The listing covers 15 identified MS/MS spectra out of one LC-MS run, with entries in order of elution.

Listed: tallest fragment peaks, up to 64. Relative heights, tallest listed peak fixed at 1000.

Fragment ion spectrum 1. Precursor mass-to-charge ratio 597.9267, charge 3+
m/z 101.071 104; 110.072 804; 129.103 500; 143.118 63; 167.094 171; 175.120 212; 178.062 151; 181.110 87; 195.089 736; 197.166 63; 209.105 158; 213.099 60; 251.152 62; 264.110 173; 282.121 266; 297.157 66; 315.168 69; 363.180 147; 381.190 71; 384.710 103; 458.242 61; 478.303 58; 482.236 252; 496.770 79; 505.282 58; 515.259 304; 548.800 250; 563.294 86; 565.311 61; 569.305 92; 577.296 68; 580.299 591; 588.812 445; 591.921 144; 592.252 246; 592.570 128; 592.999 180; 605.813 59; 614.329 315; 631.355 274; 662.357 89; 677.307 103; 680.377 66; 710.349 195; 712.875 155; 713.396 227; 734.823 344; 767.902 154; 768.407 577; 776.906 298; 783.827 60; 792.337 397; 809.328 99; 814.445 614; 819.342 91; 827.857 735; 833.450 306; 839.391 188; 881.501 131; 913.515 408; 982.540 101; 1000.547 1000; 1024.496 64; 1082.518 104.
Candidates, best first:
1. HADDREKMNEEMMR	strong, 90%
Elemental formula: C69H114N24O26S3
Backbone bonds with an ion: 6 of 13
Organism: Nitratidesulfovibrio vulgaris
Annotation:
mz,ion
175.120,y1
809.328,y6
677.307,y10²⁺
734.823,y11²⁺
792.337,y12²⁺
827.857,y13²⁺
209.105,b2
783.827,y12-NH3²⁺
819.342,y13-NH3²⁺
181.110,a2
591.921,precursor-H2O³⁺
592.252,precursor-NH3³⁺
110.072,imm(H)
Apparently also in the isolation window: GHSVTVVGPGER (2+, m/z 597.82): b2 195.089, b3 282.121, b4 381.190, b5 482.236, y5 515.259, y6 614.329, b7 680.377, y7 713.396, y8 814.445, y9 913.515, y10 1000.547

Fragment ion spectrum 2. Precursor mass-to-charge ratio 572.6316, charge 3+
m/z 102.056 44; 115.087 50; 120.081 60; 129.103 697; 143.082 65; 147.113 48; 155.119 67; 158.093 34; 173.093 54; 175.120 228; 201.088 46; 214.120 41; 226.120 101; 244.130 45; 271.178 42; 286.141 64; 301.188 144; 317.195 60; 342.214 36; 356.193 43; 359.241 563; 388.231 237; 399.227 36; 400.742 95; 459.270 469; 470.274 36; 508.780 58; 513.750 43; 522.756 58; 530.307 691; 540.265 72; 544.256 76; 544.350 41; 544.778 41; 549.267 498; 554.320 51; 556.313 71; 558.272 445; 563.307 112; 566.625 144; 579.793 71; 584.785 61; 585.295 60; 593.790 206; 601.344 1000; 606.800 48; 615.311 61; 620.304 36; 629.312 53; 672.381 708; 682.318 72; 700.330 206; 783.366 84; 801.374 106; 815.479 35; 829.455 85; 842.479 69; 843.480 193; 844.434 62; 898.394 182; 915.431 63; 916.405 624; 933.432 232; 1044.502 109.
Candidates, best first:
1. EALRDDTDKAAAAAAAR	very strong, 99%
Elemental formula: C69H118N24O27
Backbone bonds with an ion: 12 of 16
Organism: Nitratidesulfovibrio vulgaris
Annotation:
mz,ion
175.120,y1
317.195,y3
388.231,y4
459.270,y5
530.307,y6
601.344,y7
672.381,y8
400.742,y9²⁺
508.780,y11²⁺
201.088,b2
470.274,b4
700.330,b6
801.374,b7
916.405,b8
1044.502,b9
522.756,b9²⁺
558.272,b10²⁺
593.790,b11²⁺
629.312,b12²⁺
158.093,y1-NH3
682.318,b6-H2O
783.366,b7-H2O
898.394,b8-H2O
513.750,b9-H2O²⁺
549.267,b10-H2O²⁺
584.785,b11-H2O²⁺
620.304,b12-H2O²⁺
102.056,a1
173.093,a2
566.625,precursor-H2O³⁺
115.087,internal AA-CO
143.082,internal AA
214.120,internal AAA
244.130,internal DK
271.178,internal KAA
342.214,internal KAAA

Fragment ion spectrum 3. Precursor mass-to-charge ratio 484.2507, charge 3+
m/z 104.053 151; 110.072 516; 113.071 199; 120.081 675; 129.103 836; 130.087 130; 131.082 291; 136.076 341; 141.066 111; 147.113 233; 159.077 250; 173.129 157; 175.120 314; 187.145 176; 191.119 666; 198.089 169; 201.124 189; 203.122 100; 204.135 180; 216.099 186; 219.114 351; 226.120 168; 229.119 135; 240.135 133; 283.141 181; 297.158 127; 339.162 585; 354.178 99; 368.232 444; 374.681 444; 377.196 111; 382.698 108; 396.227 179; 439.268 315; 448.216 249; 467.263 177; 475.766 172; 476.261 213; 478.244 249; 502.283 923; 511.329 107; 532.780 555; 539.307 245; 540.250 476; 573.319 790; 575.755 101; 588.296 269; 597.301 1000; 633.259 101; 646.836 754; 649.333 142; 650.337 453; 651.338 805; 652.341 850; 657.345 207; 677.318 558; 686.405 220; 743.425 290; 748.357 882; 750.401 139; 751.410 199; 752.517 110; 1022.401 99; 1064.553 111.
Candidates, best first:
1. GTVENALRENYGK	strong, 90%
Elemental formula: C61H99N19O22
Backbone bonds with an ion: 5 of 12
Organism: Nitratidesulfovibrio vulgaris
Annotation:
mz,ion
147.113,y1
204.135,y2
1064.553,y9
532.780,y9²⁺
597.301,y10²⁺
646.836,y11²⁺
159.077,b2
129.103,y1-H2O
130.087,y1-NH3
588.296,y10-H2O²⁺
141.066,b2-H2O
240.135,b3-H2O
131.082,a2
478.244,precursor-H2O³⁺
136.076,imm(Y)

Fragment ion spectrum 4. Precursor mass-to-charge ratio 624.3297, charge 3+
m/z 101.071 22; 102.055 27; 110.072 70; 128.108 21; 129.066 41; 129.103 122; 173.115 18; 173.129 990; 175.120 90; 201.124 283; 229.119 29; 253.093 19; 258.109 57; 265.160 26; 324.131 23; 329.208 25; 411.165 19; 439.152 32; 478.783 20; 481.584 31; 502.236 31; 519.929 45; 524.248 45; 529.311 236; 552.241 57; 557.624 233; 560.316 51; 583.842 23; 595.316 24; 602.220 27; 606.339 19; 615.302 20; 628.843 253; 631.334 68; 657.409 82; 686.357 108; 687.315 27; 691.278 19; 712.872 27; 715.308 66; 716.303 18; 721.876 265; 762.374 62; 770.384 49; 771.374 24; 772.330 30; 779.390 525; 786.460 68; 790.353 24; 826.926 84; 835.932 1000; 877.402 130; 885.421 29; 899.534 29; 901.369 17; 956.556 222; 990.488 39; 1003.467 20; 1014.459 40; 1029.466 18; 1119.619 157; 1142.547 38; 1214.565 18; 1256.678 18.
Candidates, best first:
1. SILDADHYGLEKPKER	very strong, 99%
Elemental formula: C82H131N23O27
Backbone bonds with an ion: 12 of 15
Organism: Nitratidesulfovibrio vulgaris
Annotation:
mz,ion
175.120,y1
529.311,y4
265.160,y4²⁺
657.409,y5
329.208,y5²⁺
899.534,y7
956.556,y8
478.783,y8²⁺
1119.619,y9
560.316,y9²⁺
1256.678,y10
628.843,y10²⁺
686.357,y11²⁺
721.876,y12²⁺
779.390,y13²⁺
519.929,y13³⁺
835.932,y14²⁺
557.624,y14³⁺
595.316,y15³⁺
201.124,b2
615.302,b6
1214.565,b11
712.872,y12-H2O²⁺
770.384,y13-H2O²⁺
826.926,y14-H2O²⁺
173.129,a2
229.119,internal LD
253.093,internal DH
324.131,internal ADH
102.055,imm(E)
110.072,imm(H)

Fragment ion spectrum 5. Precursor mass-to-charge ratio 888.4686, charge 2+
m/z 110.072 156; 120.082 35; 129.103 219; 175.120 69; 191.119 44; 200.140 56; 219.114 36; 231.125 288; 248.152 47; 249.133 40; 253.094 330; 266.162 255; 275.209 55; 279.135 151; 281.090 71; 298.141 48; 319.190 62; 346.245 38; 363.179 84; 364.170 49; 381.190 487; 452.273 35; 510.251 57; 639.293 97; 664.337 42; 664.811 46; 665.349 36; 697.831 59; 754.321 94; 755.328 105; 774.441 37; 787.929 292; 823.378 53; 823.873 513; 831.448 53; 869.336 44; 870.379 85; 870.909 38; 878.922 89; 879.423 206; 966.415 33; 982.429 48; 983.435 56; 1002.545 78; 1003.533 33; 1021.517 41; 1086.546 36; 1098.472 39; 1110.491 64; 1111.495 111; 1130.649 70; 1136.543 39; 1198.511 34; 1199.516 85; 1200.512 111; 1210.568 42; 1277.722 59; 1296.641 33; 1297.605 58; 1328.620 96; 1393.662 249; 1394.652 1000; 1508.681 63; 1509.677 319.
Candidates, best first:
1. NSPEAFKLDADEIAKK	strong, 90%
Elemental formula: C78H126N20O27
Backbone bonds with an ion: 8 of 15
Organism: Methanococcus maripaludis
Annotation:
mz,ion
275.209,y2
346.245,y3
774.441,y7
1002.545,y9
1130.649,y10
1277.722,y11
787.929,y14²⁺
831.448,y15²⁺
129.103,y1-H2O
120.082,imm(F)
Apparently also in the isolation window: KHDPSVQIDDEMGFR (2+, m/z 887.42): y1 175.120, b2 266.162, b3 381.190, y4 510.251, y5 639.293, y6 754.321, y9 1110.491, y13 1508.681

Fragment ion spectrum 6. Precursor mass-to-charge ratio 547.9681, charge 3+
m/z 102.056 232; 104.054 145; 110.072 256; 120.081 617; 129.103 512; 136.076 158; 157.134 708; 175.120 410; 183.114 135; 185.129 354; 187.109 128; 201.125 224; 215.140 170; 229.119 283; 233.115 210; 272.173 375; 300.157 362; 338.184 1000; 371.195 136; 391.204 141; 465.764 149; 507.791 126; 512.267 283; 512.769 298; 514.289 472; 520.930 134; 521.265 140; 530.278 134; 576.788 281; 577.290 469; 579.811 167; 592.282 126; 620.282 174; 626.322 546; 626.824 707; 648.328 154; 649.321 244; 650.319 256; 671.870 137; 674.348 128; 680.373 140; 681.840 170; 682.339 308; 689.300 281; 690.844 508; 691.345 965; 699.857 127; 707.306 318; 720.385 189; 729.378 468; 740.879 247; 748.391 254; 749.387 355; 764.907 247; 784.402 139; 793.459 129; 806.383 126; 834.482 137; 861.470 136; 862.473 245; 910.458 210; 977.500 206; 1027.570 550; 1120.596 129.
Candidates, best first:
1. LADAIMPHLKVDYR	very strong, 99%
Elemental formula: C74H120N20O20S
Backbone bonds with an ion: 11 of 13
Organism: Nitratidesulfovibrio vulgaris
Annotation:
mz,ion
175.120,y1
338.184,y2
680.373,y5
793.459,y6
465.764,y7²⁺
1027.570,y8
514.289,y8²⁺
579.811,y9²⁺
671.870,y11²⁺
729.378,y12²⁺
764.907,y13²⁺
185.129,b2
300.157,b3
371.195,b4
720.385,y12-H2O²⁺
157.134,a2
104.054,imm(M)
110.072,imm(H)
136.076,imm(Y)

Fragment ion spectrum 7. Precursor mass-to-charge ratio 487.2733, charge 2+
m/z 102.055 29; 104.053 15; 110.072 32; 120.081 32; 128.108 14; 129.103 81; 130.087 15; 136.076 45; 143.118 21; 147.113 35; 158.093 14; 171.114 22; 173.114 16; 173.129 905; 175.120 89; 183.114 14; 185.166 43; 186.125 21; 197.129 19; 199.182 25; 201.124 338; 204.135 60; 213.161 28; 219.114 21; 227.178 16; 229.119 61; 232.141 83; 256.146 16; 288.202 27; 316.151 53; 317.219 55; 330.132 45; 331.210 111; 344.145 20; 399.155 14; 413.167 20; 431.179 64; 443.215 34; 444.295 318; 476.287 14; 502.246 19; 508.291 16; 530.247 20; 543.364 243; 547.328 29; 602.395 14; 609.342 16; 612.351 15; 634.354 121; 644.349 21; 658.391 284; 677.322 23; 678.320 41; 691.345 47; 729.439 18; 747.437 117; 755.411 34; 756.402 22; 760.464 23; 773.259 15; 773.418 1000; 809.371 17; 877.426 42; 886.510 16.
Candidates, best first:
1. SLDDVLVGR	very strong, 99%
Elemental formula: C41H72N12O15
Backbone bonds with an ion: 8 of 8
Organism: Nitratidesulfovibrio vulgaris
Annotation:
mz,ion
175.120,y1
232.141,y2
331.210,y3
444.295,y4
543.364,y5
658.391,y6
773.418,y7
886.510,y8
201.124,b2
316.151,b3
431.179,b4
530.247,b5
158.093,y1-NH3
755.411,y7-H2O
183.114,b2-H2O
413.167,b4-H2O
173.129,a2
185.166,internal VL-CO
213.161,internal VL
229.119,internal LD
330.132,internal DDV
344.145,internal LDD
443.215,internal LDDV

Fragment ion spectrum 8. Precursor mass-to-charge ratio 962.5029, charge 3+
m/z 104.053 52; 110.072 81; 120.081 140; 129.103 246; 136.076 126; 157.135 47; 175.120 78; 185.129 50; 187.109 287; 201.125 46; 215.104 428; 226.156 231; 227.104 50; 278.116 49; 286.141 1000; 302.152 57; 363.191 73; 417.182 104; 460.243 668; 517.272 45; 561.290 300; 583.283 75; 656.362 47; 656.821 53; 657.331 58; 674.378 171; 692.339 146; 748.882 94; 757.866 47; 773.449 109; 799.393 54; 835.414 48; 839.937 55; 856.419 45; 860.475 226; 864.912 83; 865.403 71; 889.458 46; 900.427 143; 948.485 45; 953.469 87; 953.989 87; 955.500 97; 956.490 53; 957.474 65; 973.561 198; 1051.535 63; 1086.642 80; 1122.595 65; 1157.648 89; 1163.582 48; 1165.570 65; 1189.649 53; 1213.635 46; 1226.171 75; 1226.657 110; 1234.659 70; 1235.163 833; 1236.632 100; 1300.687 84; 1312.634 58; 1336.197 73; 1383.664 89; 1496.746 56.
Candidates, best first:
1. DVAMPEGVRPATNENFAILSVLTPKSE	strong, 90%
Elemental formula: C126H205N33O42S
Backbone bonds with an ion: 12 of 26
Organism: Nitratidesulfovibrio vulgaris
Annotation:
mz,ion
363.191,y3
460.243,y4
561.290,y5
674.378,y6
773.449,y7
860.475,y8
973.561,y9
1086.642,y10
1235.163,y23²⁺
1300.687,y24²⁺
1336.197,y25²⁺
215.104,b2
286.141,b3
417.182,b4
864.912,b16²⁺
900.427,b17²⁺
1213.635,b23²⁺
656.362,y6-H2O
1226.657,y23-NH3²⁺
187.109,a2
956.490,precursor-H2O³⁺
157.135,internal AI-CO
185.129,internal AI
201.125,internal LS
226.156,internal PK
227.104,internal PE
302.152,internal VAM
104.053,imm(M)
120.081,imm(F)

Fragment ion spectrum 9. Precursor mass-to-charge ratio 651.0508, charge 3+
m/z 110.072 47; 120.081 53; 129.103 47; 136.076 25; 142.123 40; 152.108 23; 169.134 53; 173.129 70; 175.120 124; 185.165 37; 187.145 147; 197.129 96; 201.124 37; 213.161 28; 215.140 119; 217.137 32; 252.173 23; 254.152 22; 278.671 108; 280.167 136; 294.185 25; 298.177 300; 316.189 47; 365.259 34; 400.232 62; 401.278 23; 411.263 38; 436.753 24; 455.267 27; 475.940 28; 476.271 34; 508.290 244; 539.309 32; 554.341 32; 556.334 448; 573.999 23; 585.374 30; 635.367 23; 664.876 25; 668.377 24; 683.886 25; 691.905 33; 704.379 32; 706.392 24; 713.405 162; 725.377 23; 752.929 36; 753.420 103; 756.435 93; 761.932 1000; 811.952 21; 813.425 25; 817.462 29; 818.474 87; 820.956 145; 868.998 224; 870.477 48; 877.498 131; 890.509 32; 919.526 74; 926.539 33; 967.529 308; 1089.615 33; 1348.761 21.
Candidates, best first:
1. LTTLPPFLVNLADPAGRR	strong, 90%
Elemental formula: C89H147N25O24
Backbone bonds with an ion: 8 of 17
Organism: Nitratidesulfovibrio vulgaris
Annotation:
mz,ion
175.120,y1
556.334,y5
278.671,y5²⁺
664.876,y12²⁺
713.405,y13²⁺
761.932,y14²⁺
818.474,y15²⁺
868.998,y16²⁺
919.526,y17²⁺
215.140,b2
316.189,b3
539.309,y5-NH3
725.377,y7-NH3
752.929,y14-H2O²⁺
753.420,y14-NH3²⁺
197.129,b2-H2O
298.177,b3-H2O
411.263,b4-H2O
187.145,a2
185.165,internal LV-CO
213.161,internal LV
455.267,internal LPPF
668.377,internal PPFLVN
120.081,imm(F)

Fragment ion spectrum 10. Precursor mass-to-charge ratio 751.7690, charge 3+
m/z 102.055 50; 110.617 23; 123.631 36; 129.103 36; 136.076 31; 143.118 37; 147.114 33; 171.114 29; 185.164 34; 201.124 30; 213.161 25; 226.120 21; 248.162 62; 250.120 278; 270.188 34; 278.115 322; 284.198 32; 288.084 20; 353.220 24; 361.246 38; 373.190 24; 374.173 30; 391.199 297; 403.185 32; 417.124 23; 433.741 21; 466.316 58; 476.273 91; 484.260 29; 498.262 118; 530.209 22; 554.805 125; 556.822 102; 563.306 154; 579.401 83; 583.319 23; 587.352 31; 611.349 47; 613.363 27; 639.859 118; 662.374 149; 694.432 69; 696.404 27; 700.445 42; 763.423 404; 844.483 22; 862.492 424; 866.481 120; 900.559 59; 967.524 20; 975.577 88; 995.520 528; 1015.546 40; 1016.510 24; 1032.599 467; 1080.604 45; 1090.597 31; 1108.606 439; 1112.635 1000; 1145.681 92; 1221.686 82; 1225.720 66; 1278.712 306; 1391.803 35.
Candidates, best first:
1. RLPVIDGDELLGIVTVSDITK	very strong, 99%
Elemental formula: C100H173N25O33
Backbone bonds with an ion: 16 of 20
Organism: Methanococcus maripaludis
Annotation:
mz,ion
147.114,y1
248.162,y2
361.246,y3
476.273,y4
563.306,y5
662.374,y6
763.423,y7
862.492,y8
975.577,y9
1032.599,y10
1145.681,y11
466.316,b4
579.401,b5
694.432,b6
866.481,b8
433.741,b8²⁺
995.520,b9
498.262,b9²⁺
1108.606,b10
554.805,b10²⁺
1221.686,b11
611.349,b11²⁺
1278.712,b12
639.859,b12²⁺
1391.803,b13
696.404,b13²⁺
129.103,y1-H2O
844.483,y8-H2O
1090.597,b10-H2O
967.524,a9
1080.604,a10
143.118,internal LG-CO
171.114,internal LG
185.164,internal VI-CO
201.124,internal VT
213.161,internal VI
284.198,internal LLG
288.084,internal DGD
403.185,internal TVSD
417.124,internal DGDE
102.055,imm(E)
Apparently also in the isolation window: NYIPDSLLEIVAR (2+, m/z 751.92): b2 278.115, b3 391.199, y5 587.352, y8 900.559, y10 1112.635, y11 1225.720

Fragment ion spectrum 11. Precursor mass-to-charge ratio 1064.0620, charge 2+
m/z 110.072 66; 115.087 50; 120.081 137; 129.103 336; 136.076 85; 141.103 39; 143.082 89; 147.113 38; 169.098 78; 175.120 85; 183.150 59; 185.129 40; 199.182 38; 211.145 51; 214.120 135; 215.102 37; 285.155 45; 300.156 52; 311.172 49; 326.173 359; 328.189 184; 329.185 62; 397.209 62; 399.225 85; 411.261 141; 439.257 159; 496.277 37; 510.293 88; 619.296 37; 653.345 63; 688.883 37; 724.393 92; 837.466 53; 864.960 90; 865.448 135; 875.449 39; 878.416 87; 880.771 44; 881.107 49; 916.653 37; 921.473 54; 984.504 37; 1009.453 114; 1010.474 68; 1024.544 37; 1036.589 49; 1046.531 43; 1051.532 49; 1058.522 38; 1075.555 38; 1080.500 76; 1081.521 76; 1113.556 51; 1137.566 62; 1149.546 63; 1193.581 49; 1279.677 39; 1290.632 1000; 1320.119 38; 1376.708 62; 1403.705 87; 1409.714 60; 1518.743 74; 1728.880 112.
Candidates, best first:
1. VDLAPLDIPLAMSTAMQAGGR	very strong, 99%
Elemental formula: C91H155N25O29S2
Backbone bonds with an ion: 13 of 20
Organism: Nitratidesulfovibrio vulgaris
Annotation:
mz,ion
175.120,y1
619.296,y6
878.416,y9
1009.453,y10
1080.500,y11
1193.581,y12
1290.632,y13
1403.705,y14
1518.743,y15
1728.880,y17
215.102,b2
328.189,b3
399.225,b4
496.277,b5
724.393,b7
837.466,b8
300.156,internal DLA
326.173,internal PLD
397.209,internal DLAP
439.257,internal PLDI

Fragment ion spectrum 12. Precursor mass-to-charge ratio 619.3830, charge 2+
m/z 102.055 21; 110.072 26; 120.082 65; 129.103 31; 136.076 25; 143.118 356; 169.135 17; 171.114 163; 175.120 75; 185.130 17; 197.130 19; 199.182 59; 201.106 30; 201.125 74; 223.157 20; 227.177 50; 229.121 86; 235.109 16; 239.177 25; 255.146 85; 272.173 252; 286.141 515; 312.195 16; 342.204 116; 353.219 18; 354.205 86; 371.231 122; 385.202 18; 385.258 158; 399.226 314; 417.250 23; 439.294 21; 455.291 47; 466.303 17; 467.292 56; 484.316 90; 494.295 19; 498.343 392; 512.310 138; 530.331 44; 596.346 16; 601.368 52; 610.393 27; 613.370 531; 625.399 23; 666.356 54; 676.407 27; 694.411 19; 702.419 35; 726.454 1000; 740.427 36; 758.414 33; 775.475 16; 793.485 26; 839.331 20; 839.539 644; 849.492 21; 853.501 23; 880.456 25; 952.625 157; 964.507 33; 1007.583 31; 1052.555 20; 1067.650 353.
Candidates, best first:
1. GIDLLLDILPR	very strong, 99%
Elemental formula: C57H100N14O16
Backbone bonds with an ion: 9 of 10
Organism: Nitratidesulfovibrio vulgaris
Annotation:
mz,ion
175.120,y1
272.173,y2
385.258,y3
498.343,y4
613.370,y5
726.454,y6
839.539,y7
952.625,y8
1067.650,y9
171.114,b2
286.141,b3
399.226,b4
512.310,b5
625.399,b6
740.427,b7
853.501,b8
255.146,y2-NH3
596.346,y5-NH3
494.295,b5-H2O
143.118,a2
371.231,a4
484.316,a5
199.182,internal LL-CO
201.125,internal ID-CO
227.177,internal LL
229.121,internal ID
342.204,internal IDL
455.291,internal IDLL
Apparently also in the isolation window: VPIPTVSVVDFTAILER (3+, m/z 619.36): b2 197.130, y3 417.250, y4 530.331, y5 601.368, y6 702.419, b8 793.485, y7 849.492, b10 1007.583

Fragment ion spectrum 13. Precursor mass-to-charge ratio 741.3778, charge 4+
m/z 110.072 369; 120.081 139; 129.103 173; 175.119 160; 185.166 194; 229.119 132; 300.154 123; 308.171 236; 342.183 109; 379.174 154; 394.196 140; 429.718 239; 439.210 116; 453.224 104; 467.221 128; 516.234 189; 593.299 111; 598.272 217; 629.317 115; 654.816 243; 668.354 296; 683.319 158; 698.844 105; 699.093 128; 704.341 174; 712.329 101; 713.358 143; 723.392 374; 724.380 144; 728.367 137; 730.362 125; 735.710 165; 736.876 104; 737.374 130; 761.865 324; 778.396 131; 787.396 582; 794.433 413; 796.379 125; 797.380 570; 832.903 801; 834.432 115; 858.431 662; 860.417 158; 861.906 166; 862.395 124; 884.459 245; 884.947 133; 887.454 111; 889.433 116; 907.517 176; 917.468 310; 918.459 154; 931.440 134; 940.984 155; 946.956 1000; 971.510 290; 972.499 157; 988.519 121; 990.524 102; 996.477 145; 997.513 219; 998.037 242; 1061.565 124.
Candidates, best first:
1. IGHMGTQAHFDLVDAALDVIAGTLHGM[Oxidation]R	very strong, 99%
Elemental formula: C128H204N38O39S2
Backbone bonds with an ion: 21 of 27
Organism: Nitratidesulfovibrio vulgaris
Annotation:
mz,ion
175.119,y1
379.174,y3
516.234,y4
629.317,y5
730.362,y6
787.396,y7
394.196,y7²⁺
858.431,y8
429.718,y8²⁺
971.510,y9
593.299,y11²⁺
778.396,y15²⁺
884.459,y17²⁺
931.440,y26³⁺
698.844,y26⁴⁺
308.171,b3
439.210,b4
796.379,b8
467.221,b9²⁺
598.272,b11²⁺
654.816,b12²⁺
704.341,b13²⁺
761.865,b14²⁺
797.380,b15²⁺
832.903,b16²⁺
889.433,b17²⁺
946.956,b18²⁺
996.477,b19²⁺
723.392,y7-CH4SO
736.876,precursor-H2O⁴⁺
229.119,internal DL
300.154,internal ALD
110.072,imm(H)
120.081,imm(F)
699.093,y26⁴⁺ iso1

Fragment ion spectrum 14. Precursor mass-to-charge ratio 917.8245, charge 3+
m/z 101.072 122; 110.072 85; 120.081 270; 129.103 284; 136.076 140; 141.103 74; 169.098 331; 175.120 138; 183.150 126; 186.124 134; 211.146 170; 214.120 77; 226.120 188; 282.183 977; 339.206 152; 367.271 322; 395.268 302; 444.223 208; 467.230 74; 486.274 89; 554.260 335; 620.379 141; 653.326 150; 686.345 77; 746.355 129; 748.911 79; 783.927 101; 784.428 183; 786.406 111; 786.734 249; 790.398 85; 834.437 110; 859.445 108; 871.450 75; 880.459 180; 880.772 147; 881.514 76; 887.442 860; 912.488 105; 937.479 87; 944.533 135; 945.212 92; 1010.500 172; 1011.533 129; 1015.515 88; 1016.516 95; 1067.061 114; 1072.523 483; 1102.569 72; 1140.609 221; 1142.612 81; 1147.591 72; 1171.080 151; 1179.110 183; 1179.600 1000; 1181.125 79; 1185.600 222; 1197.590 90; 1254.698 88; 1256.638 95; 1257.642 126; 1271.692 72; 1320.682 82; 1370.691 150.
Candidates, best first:
1. IPALPQLFMELQNALGQPHVSYER	very strong, 99%
Elemental formula: C125H195N33O35S
Backbone bonds with an ion: 16 of 23
Organism: Nitratidesulfovibrio vulgaris
Annotation:
mz,ion
175.120,y1
467.230,y3
554.260,y4
653.326,y5
790.398,y6
887.442,y7
444.223,y7²⁺
1015.515,y8
1072.523,y9
1185.600,y10
1256.638,y11
1370.691,y12
1179.110,y20²⁺
211.146,b2
282.183,b3
395.268,b4
620.379,b6
1140.609,b10
183.150,a2
367.271,a4
141.103,internal PA-CO
169.098,internal PA
226.120,internal PQ
339.206,internal LPQ
486.274,internal PQLF
746.355,internal PQLFME
101.072,imm(Q)
110.072,imm(H)
120.081,imm(F)
136.076,imm(Y)
1016.516,y8 iso1
1257.642,y11 iso1

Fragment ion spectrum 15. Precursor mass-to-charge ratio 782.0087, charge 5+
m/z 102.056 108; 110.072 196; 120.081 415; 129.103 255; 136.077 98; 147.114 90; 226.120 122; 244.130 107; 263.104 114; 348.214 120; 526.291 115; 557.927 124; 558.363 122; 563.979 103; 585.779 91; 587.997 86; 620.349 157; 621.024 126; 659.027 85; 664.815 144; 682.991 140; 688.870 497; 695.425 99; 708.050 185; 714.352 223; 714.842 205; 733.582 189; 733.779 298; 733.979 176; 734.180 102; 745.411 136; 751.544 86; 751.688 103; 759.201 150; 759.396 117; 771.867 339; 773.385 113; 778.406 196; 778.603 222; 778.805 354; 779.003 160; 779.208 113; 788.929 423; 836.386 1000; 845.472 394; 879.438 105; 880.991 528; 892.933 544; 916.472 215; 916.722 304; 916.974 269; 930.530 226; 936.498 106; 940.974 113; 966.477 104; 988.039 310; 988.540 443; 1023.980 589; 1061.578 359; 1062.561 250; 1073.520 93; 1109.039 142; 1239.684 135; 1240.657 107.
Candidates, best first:
1. DKHEFERVESAVDEIFDVALSLHGTLSGEHGIGLAK	very strong, 99%
Elemental formula: C172H269N47O57
Backbone bonds with an ion: 18 of 35
Organism: Nitratidesulfovibrio vulgaris
Annotation:
mz,ion
147.114,y1
558.363,y6
695.425,y7
348.214,y7²⁺
1239.684,y13
620.349,y13²⁺
688.870,y14²⁺
745.411,y15²⁺
788.929,y16²⁺
526.291,y16³⁺
845.472,y17²⁺
563.979,y17³⁺
880.991,y18²⁺
930.530,y19²⁺
988.039,y20²⁺
659.027,y20³⁺
1061.578,y21²⁺
708.050,y21³⁺
244.130,b2
585.779,b9²⁺
664.815,b11²⁺
714.352,b12²⁺
771.867,b13²⁺
836.386,b14²⁺
557.927,b14³⁺
892.933,b15²⁺
966.477,b16²⁺
1023.980,b17²⁺
682.991,b17³⁺
1073.520,b18²⁺
1109.039,b19²⁺
129.103,y1-H2O
226.120,b2-H2O
778.406,precursor-H2O⁵⁺
778.603,precursor-NH3⁵⁺
263.104,internal FD
102.056,imm(E)
110.072,imm(H)
120.081,imm(F)
778.805,precursor-NH3⁵⁺ iso1
779.003,precursor-NH3⁵⁺ iso2
779.208,precursor-NH3⁵⁺ iso3
988.540,y20²⁺ iso1

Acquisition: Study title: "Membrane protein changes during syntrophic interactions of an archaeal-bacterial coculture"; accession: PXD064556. Species listed for the study: Nitratidesulfovibrio vulgaris str. Hildenborough and Methanococcus maripaludis S2. The study examines how membrane proteins change when the methanogenic archaeon Methanococcus maripaludis grows in syntrophic coculture with the bacterium Desulfovibrio vulgaris. Monocultures of each partner and cocultures were grown anaerobically in CCMA medium to stationary phase, in 5 biological replicates each, and analysed by label-free proteomics. Recorded for this sample: material: whole cells; medium: CCMA medium, anaerobic, 37 °C; time: stationary phase. Proteolytic enzyme: trypsin. Fragmentation was carried out by HCD, with Orbitrap Exploris 480 as the instrument.